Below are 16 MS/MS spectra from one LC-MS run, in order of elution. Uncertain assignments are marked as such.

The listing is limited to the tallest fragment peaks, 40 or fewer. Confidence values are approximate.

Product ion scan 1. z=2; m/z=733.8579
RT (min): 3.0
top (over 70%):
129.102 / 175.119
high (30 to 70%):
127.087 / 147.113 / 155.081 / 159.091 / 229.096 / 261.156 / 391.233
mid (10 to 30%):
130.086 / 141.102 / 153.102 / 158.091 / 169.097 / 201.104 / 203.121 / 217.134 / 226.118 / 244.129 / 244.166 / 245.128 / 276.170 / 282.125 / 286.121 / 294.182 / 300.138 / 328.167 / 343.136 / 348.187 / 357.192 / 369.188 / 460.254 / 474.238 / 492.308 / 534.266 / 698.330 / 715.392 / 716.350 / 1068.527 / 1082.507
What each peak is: y1 175.119; y4 474.238; y6 698.330; y10 1082.507; b2 155.081; b3 286.121; y1-NH3 158.091; a2 127.087; internal PMV 328.167
Proposed peptide: GPMVGNNVSHANNR (likely, 65%)

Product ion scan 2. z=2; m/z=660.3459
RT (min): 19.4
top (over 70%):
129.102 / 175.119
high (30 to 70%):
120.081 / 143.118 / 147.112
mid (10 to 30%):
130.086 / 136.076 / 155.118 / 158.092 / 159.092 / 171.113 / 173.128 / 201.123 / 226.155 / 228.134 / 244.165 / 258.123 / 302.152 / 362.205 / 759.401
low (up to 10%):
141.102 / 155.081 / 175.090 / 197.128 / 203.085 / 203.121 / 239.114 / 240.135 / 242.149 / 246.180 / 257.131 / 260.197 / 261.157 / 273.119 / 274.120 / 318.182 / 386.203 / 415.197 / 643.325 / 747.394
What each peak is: y1 147.112; y2 261.157; y3 362.205; y7 747.394; b2 171.113; b3 302.152; y1-H2O 129.102; y1-NH3 130.086; a2 143.118; internal QGS 273.119; internal MAA 274.120; internal GSQL 386.203
Proposed peptide: AVMAAQGSQLTNK as its M+1 isotope (near certain, 99%)
Theoretical neutral mass: 1317.6711 Da; Cleavages seen: 6 of 12; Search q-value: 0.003; Stretches of unproven order: A1-V2, A4-Q6, G7-L10

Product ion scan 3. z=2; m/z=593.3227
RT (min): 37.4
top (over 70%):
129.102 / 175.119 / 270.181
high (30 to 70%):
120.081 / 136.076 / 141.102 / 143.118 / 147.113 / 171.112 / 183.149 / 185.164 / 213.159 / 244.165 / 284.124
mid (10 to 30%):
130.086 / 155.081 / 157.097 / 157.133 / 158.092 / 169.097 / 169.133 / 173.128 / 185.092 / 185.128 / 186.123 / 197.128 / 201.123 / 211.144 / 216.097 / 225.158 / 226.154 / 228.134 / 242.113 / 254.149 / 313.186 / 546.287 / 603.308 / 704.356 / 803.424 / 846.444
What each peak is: y1 147.113; y2 244.165; b2 211.144; y1-H2O 129.102; y1-NH3 130.086; y2-H2O 226.154; a2 183.149
Proposed peptide: LPADMVVTNPK as its M+1 isotope (toss-up, 40%)

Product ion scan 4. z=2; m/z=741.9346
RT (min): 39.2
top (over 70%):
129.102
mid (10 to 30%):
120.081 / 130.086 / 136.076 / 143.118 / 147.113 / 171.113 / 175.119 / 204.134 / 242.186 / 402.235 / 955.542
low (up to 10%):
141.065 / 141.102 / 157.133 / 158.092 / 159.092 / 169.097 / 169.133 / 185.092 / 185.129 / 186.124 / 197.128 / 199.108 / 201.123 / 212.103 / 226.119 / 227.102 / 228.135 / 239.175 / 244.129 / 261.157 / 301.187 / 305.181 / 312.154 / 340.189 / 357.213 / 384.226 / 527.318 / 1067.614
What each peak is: y1 147.113; y2 204.134; y3 305.181; y4 402.235; y9 955.542; b2 171.113; b5 527.318; y1-H2O 129.102; y1-NH3 130.086; y2-H2O 186.124; y4-H2O 384.226; a2 143.118; internal IKD 357.213
Proposed peptide: AVIKDPELITPTGK as its M+1 isotope (very likely, 90%)
Theoretical neutral mass: 1480.8501 Da; Cleavages seen: 6 of 13; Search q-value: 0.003; Stretches of unproven order: A1-V2, I3-D5, P6-T10

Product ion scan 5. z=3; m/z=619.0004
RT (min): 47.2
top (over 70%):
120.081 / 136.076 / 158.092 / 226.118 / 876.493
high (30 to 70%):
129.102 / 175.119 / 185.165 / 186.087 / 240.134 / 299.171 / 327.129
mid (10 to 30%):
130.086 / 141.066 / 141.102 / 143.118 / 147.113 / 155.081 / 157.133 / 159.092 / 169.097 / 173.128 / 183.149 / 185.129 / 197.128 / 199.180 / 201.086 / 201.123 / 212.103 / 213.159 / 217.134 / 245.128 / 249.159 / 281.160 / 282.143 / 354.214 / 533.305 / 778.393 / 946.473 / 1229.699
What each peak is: y1 175.119; y5 533.305; y8 876.493; y11 1229.699; b2 186.087; b3 299.171; b3-H2O 281.160; b3-NH3 282.143; a2 158.092; internal PND 327.129; internal PQK 354.214; F immonium 120.081
Proposed peptide: NAIPNDPQKPFVTSGIR as its M+1 isotope (very likely, 90%)
Theoretical neutral mass: 1852.9795 Da; Cleavages seen: 6 of 16; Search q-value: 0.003; Stretches of unproven order: N1-A2, P4-D6, P7-K9, P10-V12, T13-I16

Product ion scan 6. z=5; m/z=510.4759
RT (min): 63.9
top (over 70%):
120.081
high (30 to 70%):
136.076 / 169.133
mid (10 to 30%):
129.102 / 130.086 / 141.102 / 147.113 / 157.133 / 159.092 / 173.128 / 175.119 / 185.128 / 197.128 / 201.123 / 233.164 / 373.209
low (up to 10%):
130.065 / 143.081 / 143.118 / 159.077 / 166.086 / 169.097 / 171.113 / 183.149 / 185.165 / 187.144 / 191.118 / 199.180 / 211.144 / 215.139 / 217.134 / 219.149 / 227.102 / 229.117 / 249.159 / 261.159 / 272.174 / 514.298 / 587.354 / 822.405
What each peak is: y1 147.113; y5 514.298; b16(2+) 822.405; y1-H2O 129.102; y1-NH3 130.086; b2-H2O 169.097; F immonium 120.081; Y immonium 136.076
Proposed peptide: VSDRFTIAAAFGNVHGVYKPGNVK as its M+1 isotope (toss-up, 60%)

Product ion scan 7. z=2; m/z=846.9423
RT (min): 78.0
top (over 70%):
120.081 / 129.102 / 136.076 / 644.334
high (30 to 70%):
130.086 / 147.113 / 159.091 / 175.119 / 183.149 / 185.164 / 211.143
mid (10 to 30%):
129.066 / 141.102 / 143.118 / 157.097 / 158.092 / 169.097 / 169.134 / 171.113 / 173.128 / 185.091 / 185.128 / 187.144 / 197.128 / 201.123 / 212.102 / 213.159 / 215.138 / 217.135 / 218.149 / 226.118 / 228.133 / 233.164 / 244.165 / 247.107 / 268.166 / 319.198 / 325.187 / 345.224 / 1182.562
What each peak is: y1 147.113; y2 218.149; y3 319.198; y11 1182.562; b2 213.159; y1-H2O 129.102; y1-NH3 130.086; y2-NH3 201.123; a2 185.164; F immonium 120.081
Proposed peptide: VLSPLTDESNFGITAK as its M+1 isotope (likely, 70%)

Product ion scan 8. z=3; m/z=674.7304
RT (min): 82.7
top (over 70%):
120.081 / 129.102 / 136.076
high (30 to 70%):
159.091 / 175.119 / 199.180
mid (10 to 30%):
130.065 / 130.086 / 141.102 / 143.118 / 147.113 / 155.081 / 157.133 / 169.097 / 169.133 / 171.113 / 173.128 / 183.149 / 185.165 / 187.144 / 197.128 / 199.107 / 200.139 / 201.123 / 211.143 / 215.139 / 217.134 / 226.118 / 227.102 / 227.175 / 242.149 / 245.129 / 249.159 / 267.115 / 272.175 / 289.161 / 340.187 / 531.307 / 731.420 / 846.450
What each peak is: y1 175.119; y4 531.307; y6 731.420; y7 846.450; b4-NH3(2+) 197.128; a2 157.133
Proposed peptide: AIKPEILQGIIDTVPMKR (toss-up, 60%)

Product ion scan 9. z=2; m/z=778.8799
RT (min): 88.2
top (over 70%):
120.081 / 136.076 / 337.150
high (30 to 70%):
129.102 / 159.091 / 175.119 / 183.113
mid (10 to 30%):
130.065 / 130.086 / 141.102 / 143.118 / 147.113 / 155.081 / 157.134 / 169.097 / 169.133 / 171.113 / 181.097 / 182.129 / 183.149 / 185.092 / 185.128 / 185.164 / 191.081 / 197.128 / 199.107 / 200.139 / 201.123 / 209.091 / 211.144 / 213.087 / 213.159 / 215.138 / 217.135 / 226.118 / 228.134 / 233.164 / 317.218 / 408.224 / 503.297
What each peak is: y1 147.113; y3 317.218; y4 503.297; y1-H2O 129.102; y1-NH3 130.086; b2-H2O 209.091; b3-H2O 337.150; a2 199.107; internal GI-CO 143.118; internal GI 171.113; internal QV-CO 200.139; internal PQ 226.118; internal QV 228.134; F immonium 120.081; Y immonium 136.076; W immonium 159.091
Proposed peptide: EPQVYSSFDWGIK as its M+1 isotope (toss-up, 45%)

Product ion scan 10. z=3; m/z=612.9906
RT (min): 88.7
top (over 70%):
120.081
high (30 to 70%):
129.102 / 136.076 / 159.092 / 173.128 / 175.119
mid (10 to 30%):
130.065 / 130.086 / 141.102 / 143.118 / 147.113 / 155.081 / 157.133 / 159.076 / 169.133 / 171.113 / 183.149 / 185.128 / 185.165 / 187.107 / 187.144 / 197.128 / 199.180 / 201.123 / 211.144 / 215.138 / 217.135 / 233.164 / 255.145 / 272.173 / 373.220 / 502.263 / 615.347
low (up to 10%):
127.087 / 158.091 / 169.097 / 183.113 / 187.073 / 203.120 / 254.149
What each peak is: y1 175.119; y2 272.173; y3 373.220; y4 502.263; y5 615.347; b2 187.073; y1-NH3 158.091; y2-NH3 255.145; a2 159.076; Y immonium 136.076
Proposed peptide: GEKLDYLLGTMIETPR as its M+1 isotope (very likely, 85%)
Theoretical neutral mass: 1834.9499 Da; Cleavages seen: 6 of 15; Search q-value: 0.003; Stretches of unproven order: G1-E2, K3-M11

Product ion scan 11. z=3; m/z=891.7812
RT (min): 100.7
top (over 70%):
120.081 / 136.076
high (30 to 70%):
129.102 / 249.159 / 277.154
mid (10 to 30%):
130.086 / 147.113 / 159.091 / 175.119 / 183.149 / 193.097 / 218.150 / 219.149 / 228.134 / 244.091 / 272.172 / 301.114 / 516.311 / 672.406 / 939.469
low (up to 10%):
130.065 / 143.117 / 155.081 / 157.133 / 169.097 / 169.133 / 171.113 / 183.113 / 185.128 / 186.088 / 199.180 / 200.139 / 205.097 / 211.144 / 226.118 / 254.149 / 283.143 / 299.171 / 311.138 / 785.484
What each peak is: y1 147.113; y8 939.469; b2 277.154; y1-H2O 129.102; y1-NH3 130.086; a2 249.159; internal GL-CO 143.117; internal GL 171.113; internal PI-CO 183.149; internal AN 186.088; internal LN-CO 200.139; internal PI 211.144; internal LN 228.134; internal NE 244.091; internal YF-CO 283.143; internal NEG 301.114; internal YF 311.138; F immonium 120.081; Y immonium 136.076; W immonium 159.091
Proposed peptide: IYFVNEGLNLTANFHPIGSHWDK as its M+1 isotope (toss-up, 55%)

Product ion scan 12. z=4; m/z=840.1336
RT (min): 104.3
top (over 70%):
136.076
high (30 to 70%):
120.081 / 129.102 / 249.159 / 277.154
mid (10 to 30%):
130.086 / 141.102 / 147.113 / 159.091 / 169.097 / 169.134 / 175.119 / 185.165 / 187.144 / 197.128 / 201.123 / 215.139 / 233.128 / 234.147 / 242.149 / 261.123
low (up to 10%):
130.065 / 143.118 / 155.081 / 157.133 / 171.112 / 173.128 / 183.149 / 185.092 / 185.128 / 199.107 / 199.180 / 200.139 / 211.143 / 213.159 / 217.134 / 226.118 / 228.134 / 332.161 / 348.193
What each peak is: none
Proposed peptide: no reliable match

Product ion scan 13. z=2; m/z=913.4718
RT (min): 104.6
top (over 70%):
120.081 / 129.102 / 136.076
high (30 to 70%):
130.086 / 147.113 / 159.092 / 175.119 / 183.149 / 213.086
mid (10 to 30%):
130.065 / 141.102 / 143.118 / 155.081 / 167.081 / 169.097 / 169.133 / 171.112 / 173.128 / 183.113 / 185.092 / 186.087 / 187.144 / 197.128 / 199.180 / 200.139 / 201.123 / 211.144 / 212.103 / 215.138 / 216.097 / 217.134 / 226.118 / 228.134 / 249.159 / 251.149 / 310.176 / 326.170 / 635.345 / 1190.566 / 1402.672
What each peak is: y1 147.113; y2 310.176; y5 635.345; b10 1190.566; b12 1402.672; y1-H2O 129.102; y1-NH3 130.086; internal PDI 326.170; F immonium 120.081; Y immonium 136.076
Proposed peptide: SRFPSLEELMPDIYK as its M+1 isotope (toss-up, 40%)

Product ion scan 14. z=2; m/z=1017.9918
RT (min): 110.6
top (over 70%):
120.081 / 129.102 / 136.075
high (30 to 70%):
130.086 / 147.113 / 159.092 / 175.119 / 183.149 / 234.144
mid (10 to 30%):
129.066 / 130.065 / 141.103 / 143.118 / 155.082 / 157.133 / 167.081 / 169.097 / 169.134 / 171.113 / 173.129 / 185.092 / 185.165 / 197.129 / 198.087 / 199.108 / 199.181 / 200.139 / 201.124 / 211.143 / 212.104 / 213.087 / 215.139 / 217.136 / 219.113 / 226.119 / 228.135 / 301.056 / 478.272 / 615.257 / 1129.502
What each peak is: y1 147.113; y2 234.144; y4 478.272; b5 615.257; b10 1129.502; y1-H2O 129.102; y1-NH3 130.086
Proposed peptide: DMRPDDLSAQVLTDLMSK (likely, 80%)

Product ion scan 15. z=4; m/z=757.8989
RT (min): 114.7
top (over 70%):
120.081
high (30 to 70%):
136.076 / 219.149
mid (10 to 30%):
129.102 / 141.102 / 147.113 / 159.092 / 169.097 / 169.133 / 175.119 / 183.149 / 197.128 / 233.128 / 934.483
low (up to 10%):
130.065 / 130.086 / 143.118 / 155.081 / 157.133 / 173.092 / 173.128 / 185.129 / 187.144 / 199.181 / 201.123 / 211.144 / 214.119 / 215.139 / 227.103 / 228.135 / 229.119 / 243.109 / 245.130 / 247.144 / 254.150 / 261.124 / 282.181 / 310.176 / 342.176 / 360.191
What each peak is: y1 147.113; y2 310.176; b2 247.144; y1-H2O 129.102; y1-NH3 130.086; a2 219.149; internal PA-CO 141.102; internal AT-H2O 155.081; internal AI-CO 157.133; internal PA 169.097; internal VP-CO 169.133; internal AT 173.092; internal TV-CO 173.128; internal IP-CO 183.149; internal AI 185.129; internal VP 197.128; internal TV 201.123; internal IP 211.144; internal VAG 228.135; internal DL 229.119; internal PY-CO 233.128; internal PY 261.124; internal PAI 282.181; internal PYV 360.191; F immonium 120.081; Y immonium 136.076
Proposed peptide: FVPAIAMAHEIPYVATATVAGLHDLEYK as its M+1 isotope (toss-up, 60%)

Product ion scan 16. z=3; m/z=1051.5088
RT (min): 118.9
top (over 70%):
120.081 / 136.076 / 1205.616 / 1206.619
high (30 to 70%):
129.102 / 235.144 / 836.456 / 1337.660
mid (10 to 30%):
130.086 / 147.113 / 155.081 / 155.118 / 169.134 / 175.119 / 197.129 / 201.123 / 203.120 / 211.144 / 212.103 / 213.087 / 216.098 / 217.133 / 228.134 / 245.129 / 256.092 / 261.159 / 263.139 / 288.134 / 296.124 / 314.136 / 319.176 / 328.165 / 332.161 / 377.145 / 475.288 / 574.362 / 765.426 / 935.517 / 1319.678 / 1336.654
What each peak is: y1 147.113; y4 475.288; y5 574.362; y7 836.456; y8 935.517; y12 1319.678; b2 263.139; y1-H2O 129.102; y1-NH3 130.086; y11-NH3 1205.616; b2-H2O 245.129; a2 235.144; internal GP 155.081; internal VT 201.123; internal PN[Deamidated] 213.087; internal TN 216.098; internal NL 228.134; internal PN[Deamidated]T-H2O 296.124; internal PN[Deamidated]T 314.136; internal NDF 377.145; F immonium 120.081; Y immonium 136.076; y11-NH3 iso1 1206.619
Proposed peptide: YVNDFSVTAGPFTMSAGSPN[Deamidated]TAVFDVTNLK as its M+1 isotope (long shot, 35%) or YVNDFSVTAGPFTMSAGSPNTAVFDVTNLK as its M+2 isotope (long shot, 25%)
The extra dalton could be deamidation or an isotope peak.

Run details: Long-term metaproteomics, resolved with metagenomes, was combined with ex situ kinetic tests to study the ecophysiology of a nitrous oxide (N2O)-emitting wastewater treatment plant community across seasons. The aim was to find the environmental and operational triggers of nitrification imbalance that lead to N2O emissions. Runs are activated sludge biomass samples collected over time. Recorded for this sample: organism: wastewater treatment plant microbial community; extract: total protein, tryptic peptides. Proteolysis was carried out with trypsin. Instrument: Q Exactive Plus (fragmentation by HCD).